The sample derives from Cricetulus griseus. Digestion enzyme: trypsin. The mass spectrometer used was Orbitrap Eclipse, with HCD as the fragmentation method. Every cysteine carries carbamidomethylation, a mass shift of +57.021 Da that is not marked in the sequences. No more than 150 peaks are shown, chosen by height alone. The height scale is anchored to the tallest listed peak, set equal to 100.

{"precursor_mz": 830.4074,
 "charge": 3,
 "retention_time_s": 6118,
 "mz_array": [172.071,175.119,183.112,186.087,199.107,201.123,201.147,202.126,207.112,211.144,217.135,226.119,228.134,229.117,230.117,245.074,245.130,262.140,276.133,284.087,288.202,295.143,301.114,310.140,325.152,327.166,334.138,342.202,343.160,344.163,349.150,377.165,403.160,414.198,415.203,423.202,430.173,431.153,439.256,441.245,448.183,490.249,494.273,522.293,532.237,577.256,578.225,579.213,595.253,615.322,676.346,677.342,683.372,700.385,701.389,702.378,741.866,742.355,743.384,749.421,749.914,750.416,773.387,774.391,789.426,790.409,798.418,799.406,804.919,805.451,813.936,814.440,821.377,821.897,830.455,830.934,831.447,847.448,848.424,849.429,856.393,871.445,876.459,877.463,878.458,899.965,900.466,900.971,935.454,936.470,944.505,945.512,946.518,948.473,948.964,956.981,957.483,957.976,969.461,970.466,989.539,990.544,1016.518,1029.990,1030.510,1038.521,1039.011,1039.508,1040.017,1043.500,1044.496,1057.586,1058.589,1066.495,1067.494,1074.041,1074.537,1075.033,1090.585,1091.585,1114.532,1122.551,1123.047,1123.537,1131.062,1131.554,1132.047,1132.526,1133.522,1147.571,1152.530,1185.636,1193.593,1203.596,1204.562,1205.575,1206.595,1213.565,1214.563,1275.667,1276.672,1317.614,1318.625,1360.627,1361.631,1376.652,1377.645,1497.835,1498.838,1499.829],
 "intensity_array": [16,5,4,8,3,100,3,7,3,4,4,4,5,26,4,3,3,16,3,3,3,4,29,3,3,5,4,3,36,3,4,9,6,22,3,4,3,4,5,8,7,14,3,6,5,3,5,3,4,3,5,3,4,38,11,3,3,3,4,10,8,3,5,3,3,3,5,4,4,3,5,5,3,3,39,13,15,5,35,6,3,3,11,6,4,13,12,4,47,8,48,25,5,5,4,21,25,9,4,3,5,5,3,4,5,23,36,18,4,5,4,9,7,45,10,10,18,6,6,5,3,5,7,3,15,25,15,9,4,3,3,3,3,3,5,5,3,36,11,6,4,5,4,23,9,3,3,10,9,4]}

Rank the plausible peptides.
DINAYNGDEPTNKLPFPIIDDK (almost certain, 99%)

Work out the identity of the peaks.
a2 = 201.123; y8 = 944.505; b17-NH3^2 = 935.454; y6 = 700.385; b3 = 343.160; b2 = 229.117; y17^2 isotope = 957.483; y8 isotope = 945.512; y18^2 = 1038.521; b4 = 414.198; y17^2 = 956.981; y19^2 isotope = 1074.537; internal-NG = 172.071; y2 = 262.140; y20^2 = 1131.062; y4 = 490.249; y16^2 = 899.965; y16^2 isotope = 900.466; y6 isotope = 701.389; y13 = 1497.835; y19^2 = 1074.041; y13^2 = 749.421; y3 = 377.165; y9 = 1057.586; y13 isotope = 1498.838; internal-PTNK = 441.245; internal-NA = 186.087; a2 isotope = 202.126; y9 isotope = 1058.589; y20-NH3^2 isotope = 1123.047; y19^2 2nd isotope = 1075.033; y7 = 847.448; y20-NH3^2 = 1122.551; internal-IN = 228.134; y14^2 = 813.936; y14^2 isotope = 814.440; y8 2nd isotope = 946.518; y17-NH3^2 = 948.473; internal-PIID = 439.256; internal-LP = 211.144; internal-NAY = 349.150; y16^2 2nd isotope = 900.971; y14-H2O^2 = 804.919; y6-NH3 = 683.372; y13 2nd isotope = 1499.829; y18-NH3^2 = 1029.990; internal-IID = 342.202; b20^2 = 1114.532; b15^2 = 821.897; b3 isotope = 344.163; b4 isotope = 415.203; y15^2 = 871.445; b5 = 577.256; internal-PT = 199.107; b3-H2O = 325.152; internal-DE = 245.074
Apparently also in the isolation window: TAKDVVENGEVAGQTLSLMEQLR [z=3] - y1 = 175.119; y2 = 288.202; y5 = 676.346; y6 = 789.426; y7 = 876.459; y8 = 989.539; b10 = 1043.500; y9 = 1090.585; y11 = 1275.667